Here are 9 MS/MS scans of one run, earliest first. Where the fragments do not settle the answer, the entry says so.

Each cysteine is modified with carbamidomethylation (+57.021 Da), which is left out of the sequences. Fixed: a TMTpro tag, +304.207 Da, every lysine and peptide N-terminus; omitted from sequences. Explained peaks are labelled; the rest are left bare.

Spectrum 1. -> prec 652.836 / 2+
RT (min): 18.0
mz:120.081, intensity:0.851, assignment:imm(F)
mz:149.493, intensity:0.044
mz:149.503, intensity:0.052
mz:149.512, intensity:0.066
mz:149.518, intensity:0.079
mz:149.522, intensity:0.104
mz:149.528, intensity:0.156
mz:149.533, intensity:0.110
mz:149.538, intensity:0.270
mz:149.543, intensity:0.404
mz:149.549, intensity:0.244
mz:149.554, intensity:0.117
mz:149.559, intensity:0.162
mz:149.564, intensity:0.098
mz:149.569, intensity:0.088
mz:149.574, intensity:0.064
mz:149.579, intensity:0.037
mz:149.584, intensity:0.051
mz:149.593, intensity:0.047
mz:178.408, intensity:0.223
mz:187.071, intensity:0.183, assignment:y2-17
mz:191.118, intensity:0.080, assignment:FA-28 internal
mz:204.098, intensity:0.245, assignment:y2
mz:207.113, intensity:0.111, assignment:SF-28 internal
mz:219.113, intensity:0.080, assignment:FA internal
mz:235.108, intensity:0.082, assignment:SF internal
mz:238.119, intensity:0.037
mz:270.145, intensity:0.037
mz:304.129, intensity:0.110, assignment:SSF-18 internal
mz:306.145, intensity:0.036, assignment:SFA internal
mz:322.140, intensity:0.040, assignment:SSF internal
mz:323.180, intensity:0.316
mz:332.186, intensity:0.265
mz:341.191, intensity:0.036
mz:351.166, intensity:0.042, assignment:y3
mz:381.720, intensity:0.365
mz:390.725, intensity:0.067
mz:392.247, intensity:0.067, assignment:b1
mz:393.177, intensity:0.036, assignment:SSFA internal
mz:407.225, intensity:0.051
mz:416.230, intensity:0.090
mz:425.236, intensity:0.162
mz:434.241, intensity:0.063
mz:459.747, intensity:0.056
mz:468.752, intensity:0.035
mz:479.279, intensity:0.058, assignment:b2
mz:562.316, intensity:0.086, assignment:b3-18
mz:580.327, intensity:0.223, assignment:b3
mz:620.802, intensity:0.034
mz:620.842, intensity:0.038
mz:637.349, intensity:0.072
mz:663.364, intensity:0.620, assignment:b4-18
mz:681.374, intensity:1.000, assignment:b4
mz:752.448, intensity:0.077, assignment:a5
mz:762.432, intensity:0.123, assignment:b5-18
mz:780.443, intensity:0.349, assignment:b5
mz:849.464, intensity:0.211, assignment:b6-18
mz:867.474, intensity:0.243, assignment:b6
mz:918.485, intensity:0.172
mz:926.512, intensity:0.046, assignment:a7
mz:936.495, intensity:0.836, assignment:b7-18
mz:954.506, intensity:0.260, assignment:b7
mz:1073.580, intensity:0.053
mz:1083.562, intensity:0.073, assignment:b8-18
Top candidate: SSTTVSSFAN
Confidence: near certain
Elemental formula: C49[13C]7H90N12[15N]2O21 | Theoretical neutral mass: 1303.6581 Da | Cleavages seen: 8 of 9 | Source protein: Cullin-4B (CUL4B, Q13620) | Order not fixed by the main ion series: A9-N10

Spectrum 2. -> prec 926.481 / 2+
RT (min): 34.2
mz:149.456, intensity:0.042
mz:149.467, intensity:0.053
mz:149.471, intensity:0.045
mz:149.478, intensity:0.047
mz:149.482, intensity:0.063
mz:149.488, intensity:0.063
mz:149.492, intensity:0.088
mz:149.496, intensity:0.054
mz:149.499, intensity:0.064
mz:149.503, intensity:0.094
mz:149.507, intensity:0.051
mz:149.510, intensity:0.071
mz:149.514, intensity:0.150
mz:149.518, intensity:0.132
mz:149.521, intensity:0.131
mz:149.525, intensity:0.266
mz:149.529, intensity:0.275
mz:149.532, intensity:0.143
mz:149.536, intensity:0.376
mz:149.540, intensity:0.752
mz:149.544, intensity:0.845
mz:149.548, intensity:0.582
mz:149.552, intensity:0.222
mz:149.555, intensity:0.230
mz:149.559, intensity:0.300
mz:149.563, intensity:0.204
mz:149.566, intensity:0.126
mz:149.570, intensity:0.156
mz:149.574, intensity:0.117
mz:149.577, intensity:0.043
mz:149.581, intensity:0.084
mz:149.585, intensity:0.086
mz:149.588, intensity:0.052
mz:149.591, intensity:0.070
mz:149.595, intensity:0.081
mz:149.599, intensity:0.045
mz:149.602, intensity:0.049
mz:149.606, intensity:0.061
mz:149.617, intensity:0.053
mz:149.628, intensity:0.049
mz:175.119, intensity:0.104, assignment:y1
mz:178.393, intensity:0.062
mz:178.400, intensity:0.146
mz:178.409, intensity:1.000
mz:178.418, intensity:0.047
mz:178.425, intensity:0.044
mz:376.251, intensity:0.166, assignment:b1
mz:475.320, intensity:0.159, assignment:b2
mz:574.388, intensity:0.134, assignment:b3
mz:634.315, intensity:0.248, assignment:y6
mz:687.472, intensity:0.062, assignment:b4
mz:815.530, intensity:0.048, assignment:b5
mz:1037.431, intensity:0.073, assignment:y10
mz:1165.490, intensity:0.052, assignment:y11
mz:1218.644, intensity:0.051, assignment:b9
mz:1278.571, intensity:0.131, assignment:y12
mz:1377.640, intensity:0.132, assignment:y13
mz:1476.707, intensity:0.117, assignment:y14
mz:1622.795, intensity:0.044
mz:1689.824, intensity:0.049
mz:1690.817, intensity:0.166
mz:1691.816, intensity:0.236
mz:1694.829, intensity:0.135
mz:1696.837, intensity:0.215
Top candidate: AVVLQCGADSLSGDR
Confidence: very likely
Elemental formula: C70[13C]7H131N21[15N]2O27S | Theoretical neutral mass: 1850.9481 Da | Cleavages seen: 7 of 14 | Source protein: Histone deacetylase 2 (HDAC2, Q92769) | Order not fixed by the main ion series: C6-D9, S10-D14

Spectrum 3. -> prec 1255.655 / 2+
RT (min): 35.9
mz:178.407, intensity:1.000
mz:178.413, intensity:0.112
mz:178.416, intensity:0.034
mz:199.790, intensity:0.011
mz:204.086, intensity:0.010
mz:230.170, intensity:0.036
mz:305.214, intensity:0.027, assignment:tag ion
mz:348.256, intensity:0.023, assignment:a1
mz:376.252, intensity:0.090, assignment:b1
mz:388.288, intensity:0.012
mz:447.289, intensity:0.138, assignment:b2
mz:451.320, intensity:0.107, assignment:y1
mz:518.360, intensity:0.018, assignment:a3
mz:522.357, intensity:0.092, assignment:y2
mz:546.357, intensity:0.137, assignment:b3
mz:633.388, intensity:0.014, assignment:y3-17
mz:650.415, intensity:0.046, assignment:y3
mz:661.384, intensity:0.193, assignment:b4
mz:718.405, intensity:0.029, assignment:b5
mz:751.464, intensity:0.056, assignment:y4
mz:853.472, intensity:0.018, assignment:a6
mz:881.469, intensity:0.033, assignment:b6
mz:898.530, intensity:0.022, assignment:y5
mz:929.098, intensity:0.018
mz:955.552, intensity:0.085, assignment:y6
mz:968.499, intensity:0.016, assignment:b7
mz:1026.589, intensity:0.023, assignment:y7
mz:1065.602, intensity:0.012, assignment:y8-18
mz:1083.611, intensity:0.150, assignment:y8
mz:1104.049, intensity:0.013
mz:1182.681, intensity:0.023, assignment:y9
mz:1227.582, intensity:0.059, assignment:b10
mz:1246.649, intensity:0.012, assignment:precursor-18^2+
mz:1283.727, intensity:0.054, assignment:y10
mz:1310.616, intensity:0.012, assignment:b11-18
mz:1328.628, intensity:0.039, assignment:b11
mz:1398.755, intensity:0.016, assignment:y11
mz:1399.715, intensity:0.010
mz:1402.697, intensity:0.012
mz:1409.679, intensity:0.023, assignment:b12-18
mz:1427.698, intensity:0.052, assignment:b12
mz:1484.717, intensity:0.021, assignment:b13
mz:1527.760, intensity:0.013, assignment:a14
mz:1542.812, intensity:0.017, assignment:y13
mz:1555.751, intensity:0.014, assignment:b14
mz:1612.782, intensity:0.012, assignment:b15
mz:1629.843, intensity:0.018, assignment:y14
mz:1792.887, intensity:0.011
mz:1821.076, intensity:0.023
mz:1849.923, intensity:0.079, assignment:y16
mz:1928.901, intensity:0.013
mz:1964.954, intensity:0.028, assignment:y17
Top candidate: AAVN(+0.98)GYSGSDTVGAGFTQAK
Confidence: near certain
Elemental formula: C97[13C]14H174N24[15N]4O37 | Theoretical neutral mass: 2509.2946 Da | Cleavages seen: 18 of 19 | Source protein: Heat shock 70 kDa protein 12A (HSPA12A, O43301) | Order not fixed by the main ion series: G8-S9

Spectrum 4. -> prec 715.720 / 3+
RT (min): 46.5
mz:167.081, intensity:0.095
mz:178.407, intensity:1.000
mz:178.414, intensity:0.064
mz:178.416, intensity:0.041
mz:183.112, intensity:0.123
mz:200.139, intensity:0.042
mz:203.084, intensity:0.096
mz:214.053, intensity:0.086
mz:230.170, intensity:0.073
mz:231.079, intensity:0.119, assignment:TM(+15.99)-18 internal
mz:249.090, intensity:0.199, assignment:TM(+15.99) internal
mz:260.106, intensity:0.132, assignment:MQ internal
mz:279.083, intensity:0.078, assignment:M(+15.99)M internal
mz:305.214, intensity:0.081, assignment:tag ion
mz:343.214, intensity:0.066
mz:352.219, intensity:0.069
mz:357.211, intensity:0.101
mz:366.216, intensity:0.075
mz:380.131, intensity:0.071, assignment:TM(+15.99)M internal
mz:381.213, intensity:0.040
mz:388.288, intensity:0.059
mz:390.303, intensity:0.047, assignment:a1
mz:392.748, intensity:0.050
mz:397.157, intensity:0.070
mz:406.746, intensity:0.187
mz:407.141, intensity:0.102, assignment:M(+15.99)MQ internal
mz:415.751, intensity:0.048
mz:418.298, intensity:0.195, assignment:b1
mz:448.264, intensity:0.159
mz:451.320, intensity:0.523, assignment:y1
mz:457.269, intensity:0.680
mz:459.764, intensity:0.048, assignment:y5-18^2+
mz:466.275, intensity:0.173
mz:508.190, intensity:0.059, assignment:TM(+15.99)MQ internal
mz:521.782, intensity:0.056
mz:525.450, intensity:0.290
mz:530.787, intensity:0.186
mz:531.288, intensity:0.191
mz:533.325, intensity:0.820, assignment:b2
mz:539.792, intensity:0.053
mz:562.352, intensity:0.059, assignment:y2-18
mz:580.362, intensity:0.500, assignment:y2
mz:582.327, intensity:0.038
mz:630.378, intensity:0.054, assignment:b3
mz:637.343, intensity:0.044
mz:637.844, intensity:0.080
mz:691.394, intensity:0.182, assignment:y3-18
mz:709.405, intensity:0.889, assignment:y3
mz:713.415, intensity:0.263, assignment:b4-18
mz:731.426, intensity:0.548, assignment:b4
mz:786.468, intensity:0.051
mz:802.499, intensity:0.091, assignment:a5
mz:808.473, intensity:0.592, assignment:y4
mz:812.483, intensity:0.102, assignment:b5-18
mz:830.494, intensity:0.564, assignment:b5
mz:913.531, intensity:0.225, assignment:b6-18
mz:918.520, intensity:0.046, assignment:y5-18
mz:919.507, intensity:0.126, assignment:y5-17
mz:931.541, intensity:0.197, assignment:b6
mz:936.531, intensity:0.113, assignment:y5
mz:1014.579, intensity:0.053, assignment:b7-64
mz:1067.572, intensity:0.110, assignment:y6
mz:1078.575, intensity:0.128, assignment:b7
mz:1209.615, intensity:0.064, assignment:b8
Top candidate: IDPTVTM(+15.99)MQVEEK
Confidence: near certain
Elemental formula: C80[13C]14H159N17[15N]4O30S2 | Theoretical neutral mass: 2144.1354 Da | Cleavages seen: 12 of 12 | Source protein: 26S proteasome regulatory subunit 7 (PSMC2, P35998) | Order not fixed by the main ion series: none

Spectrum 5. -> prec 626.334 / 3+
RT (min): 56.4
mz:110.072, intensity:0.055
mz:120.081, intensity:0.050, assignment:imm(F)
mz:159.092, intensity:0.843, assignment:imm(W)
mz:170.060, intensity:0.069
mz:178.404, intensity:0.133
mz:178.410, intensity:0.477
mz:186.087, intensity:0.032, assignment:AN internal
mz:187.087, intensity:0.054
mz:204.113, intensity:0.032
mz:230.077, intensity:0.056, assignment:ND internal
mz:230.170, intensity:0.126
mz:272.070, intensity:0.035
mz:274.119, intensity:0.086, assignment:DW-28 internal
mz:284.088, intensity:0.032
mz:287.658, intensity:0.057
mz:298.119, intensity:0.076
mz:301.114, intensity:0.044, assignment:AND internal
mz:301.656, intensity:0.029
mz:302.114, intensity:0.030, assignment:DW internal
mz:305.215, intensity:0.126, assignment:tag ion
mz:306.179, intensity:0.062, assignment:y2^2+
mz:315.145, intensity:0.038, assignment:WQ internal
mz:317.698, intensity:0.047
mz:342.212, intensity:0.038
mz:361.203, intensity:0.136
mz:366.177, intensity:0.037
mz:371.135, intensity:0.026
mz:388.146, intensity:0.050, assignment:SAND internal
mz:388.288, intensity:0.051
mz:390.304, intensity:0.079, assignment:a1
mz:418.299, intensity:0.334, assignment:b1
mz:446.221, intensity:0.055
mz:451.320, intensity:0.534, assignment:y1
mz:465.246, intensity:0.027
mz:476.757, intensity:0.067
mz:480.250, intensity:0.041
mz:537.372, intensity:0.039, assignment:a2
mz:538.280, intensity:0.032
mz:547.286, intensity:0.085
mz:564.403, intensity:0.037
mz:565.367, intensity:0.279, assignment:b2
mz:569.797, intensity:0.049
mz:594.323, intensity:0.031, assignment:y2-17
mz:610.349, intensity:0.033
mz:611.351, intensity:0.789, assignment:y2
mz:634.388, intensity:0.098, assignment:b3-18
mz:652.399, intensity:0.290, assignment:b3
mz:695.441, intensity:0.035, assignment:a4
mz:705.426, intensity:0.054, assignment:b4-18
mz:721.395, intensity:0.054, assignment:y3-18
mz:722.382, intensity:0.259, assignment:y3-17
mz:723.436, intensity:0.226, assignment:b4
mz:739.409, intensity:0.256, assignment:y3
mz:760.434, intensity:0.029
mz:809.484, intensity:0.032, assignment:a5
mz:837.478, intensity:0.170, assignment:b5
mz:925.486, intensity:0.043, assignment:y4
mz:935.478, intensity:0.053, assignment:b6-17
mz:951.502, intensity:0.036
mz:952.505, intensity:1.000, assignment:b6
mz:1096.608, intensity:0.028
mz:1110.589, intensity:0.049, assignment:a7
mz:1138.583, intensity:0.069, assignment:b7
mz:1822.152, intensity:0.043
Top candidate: LFSANDWQCK
Confidence: near certain
Elemental formula: C72[13C]14H131N17[15N]4O23S | Theoretical neutral mass: 1875.9798 Da | Cleavages seen: 9 of 9 | Source protein: Zinc finger Ran-binding domain-containing protein 2 (ZRANB2, O95218) | Order not fixed by the main ion series: none

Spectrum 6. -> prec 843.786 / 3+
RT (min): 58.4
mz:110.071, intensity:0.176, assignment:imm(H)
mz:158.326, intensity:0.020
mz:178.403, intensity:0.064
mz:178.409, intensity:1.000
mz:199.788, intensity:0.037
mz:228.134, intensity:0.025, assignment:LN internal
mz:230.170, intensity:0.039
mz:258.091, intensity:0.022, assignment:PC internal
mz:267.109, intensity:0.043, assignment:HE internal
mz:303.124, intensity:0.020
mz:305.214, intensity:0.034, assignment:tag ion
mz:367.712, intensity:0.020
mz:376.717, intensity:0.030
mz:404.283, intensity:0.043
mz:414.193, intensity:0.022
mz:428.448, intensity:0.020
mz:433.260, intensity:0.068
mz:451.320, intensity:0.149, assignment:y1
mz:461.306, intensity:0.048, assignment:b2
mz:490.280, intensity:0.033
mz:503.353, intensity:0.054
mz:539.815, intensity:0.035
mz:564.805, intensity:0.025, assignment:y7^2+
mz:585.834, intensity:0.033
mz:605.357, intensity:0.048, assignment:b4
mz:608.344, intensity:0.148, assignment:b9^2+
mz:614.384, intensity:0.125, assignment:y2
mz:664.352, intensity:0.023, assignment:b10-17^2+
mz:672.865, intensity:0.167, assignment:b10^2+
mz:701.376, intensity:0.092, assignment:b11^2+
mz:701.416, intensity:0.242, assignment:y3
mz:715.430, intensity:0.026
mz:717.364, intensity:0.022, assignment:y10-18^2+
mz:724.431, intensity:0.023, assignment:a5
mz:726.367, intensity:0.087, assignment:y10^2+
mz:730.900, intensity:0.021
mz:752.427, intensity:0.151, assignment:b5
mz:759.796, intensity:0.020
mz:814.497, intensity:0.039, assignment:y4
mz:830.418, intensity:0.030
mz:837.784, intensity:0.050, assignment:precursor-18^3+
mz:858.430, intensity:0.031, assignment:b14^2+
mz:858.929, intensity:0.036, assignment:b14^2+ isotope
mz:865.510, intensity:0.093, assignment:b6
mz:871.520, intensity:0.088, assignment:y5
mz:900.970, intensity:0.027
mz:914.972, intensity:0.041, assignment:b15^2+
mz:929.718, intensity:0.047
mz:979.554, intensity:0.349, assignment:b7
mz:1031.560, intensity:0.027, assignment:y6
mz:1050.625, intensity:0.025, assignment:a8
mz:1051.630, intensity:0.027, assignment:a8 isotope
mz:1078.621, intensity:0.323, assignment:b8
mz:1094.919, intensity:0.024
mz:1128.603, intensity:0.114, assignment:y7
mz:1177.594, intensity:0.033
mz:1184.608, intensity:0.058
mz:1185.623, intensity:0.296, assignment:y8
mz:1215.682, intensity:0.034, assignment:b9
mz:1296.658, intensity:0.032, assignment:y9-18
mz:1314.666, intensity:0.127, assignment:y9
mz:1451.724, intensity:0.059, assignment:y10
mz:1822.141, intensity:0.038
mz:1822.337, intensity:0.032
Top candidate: GVGSFLNVHEGPCGISYK
Confidence: near certain
Elemental formula: C101[13C]14H179N25[15N]4O32S | Theoretical neutral mass: 2528.3343 Da | Cleavages seen: 15 of 17 | Source protein: Xaa-Pro aminopeptidase 1 (XPNPEP1, Q9NQW7) | Order not fixed by the main ion series: G1-V2, G3-S4

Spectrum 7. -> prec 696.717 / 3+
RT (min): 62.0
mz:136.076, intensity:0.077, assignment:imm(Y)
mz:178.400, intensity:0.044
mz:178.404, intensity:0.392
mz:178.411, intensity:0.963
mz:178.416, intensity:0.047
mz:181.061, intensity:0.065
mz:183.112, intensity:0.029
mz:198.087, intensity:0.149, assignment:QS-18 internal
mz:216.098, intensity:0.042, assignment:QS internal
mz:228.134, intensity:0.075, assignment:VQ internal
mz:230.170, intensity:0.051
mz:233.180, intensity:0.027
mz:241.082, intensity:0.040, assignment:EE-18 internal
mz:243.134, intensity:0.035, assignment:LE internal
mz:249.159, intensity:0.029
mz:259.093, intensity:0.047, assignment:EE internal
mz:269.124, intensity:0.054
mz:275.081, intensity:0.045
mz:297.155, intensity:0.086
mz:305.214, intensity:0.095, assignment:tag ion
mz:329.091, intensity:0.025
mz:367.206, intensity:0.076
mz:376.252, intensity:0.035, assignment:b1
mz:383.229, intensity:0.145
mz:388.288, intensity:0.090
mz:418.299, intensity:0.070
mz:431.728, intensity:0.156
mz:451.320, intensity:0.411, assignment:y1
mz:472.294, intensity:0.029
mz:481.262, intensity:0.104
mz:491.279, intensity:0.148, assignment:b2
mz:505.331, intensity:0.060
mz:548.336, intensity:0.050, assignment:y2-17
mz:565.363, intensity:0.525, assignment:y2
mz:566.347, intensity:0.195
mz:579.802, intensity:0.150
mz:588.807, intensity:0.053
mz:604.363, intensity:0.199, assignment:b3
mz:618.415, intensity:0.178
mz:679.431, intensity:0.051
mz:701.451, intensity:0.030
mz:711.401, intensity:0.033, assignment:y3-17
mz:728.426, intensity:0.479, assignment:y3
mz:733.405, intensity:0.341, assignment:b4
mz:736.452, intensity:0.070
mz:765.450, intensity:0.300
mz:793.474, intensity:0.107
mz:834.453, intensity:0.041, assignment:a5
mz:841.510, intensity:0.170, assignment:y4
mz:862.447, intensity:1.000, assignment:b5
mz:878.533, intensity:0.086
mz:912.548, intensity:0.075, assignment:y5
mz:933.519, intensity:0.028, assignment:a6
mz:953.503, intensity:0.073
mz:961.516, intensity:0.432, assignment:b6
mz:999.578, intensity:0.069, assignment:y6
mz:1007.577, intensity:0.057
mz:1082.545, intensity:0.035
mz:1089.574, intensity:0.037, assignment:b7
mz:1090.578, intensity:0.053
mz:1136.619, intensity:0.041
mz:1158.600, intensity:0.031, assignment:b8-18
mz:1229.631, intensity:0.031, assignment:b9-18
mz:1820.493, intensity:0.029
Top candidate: ADLEEVQSALYNK
Confidence: very likely
Elemental formula: C80[13C]14H152N18[15N]4O30 | Theoretical neutral mass: 2087.1396 Da | Cleavages seen: 12 of 12 | Source protein: Kinesin-like protein KIF15 (KIF15, Q9NS87) | Order not fixed by the main ion series: none

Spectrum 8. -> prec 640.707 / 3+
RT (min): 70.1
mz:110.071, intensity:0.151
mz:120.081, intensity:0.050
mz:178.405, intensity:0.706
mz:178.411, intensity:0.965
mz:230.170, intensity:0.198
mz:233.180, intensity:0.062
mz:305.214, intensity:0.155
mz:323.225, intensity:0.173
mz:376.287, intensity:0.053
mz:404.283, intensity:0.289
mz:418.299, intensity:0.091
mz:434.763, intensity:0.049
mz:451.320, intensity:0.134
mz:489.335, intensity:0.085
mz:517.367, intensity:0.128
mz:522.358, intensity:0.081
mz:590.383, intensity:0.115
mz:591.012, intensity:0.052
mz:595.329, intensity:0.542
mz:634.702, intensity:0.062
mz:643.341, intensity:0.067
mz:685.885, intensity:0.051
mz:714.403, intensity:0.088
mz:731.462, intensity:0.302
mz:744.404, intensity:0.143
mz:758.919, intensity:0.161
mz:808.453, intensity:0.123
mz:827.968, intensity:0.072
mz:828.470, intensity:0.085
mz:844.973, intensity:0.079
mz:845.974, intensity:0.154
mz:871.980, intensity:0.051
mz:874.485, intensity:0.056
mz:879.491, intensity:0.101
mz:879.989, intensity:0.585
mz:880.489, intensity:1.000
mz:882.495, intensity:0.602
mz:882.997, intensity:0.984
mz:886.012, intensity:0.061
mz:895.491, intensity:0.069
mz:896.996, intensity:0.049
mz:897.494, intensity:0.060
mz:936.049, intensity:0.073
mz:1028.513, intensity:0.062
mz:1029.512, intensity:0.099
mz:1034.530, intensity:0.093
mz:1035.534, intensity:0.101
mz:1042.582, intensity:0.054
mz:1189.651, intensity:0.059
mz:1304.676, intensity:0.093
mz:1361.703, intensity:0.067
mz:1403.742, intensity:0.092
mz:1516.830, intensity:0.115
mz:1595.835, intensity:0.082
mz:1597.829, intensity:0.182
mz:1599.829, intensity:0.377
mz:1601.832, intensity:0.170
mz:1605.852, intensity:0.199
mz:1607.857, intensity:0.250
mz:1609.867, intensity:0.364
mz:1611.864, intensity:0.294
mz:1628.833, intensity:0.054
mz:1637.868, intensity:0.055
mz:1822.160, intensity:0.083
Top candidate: no confident match

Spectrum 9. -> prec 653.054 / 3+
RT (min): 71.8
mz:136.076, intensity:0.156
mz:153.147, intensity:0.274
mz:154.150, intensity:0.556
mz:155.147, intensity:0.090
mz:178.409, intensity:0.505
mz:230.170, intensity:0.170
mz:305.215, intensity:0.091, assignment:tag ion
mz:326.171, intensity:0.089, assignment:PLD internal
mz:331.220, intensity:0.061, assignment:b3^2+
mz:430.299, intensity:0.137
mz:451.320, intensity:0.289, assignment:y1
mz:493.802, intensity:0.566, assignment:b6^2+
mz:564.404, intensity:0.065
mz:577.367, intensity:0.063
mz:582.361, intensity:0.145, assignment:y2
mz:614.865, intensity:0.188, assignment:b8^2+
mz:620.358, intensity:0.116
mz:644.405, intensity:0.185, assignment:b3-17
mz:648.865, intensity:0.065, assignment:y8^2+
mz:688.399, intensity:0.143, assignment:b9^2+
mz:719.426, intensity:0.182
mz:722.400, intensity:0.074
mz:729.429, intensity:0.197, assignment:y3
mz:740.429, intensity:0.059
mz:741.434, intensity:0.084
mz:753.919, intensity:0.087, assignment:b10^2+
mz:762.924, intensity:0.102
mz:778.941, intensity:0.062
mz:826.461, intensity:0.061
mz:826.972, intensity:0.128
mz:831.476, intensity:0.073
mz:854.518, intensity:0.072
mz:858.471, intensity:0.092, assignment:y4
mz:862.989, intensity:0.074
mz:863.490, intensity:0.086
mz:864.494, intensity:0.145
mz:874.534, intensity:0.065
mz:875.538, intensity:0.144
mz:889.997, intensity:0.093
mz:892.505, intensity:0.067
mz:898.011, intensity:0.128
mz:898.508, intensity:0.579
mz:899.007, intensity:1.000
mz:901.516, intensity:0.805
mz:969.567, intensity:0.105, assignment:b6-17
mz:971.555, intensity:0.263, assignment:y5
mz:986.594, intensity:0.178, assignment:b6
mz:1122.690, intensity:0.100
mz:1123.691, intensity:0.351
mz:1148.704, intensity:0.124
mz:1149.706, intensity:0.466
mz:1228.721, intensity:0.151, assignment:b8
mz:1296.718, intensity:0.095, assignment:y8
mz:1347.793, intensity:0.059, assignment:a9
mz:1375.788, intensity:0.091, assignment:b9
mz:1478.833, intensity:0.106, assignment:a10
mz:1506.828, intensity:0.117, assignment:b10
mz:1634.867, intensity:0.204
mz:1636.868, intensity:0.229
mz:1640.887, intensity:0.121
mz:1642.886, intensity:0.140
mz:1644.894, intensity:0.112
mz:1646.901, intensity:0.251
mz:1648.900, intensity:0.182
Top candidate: SLRPLDIEFMK
Confidence: near certain
Elemental formula: C77[13C]14H151N17[15N]4O23S | Theoretical neutral mass: 1956.1363 Da | Cleavages seen: 6 of 10 | Order not fixed by the main ion series: S1-R3, P4-D6

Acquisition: The biological material was derived from Homo sapiens. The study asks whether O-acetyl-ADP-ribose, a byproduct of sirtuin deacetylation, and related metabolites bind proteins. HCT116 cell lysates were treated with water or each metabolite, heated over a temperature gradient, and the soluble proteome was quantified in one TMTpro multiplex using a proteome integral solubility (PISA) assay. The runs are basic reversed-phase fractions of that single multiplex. The sample: strain: HCT116; material: cell lysate; extract: soluble fraction after 48-58 °C heat gradient; multiplexed treatments: water control, O-acetyl-ADP-ribose, ADP-ribose, nicotinamide, NAD, AMP (1 mM each). Peptides were produced with trypsin as the protease. The fragmentation method was HCD, and the measurements were made on Orbitrap Fusion Lumos.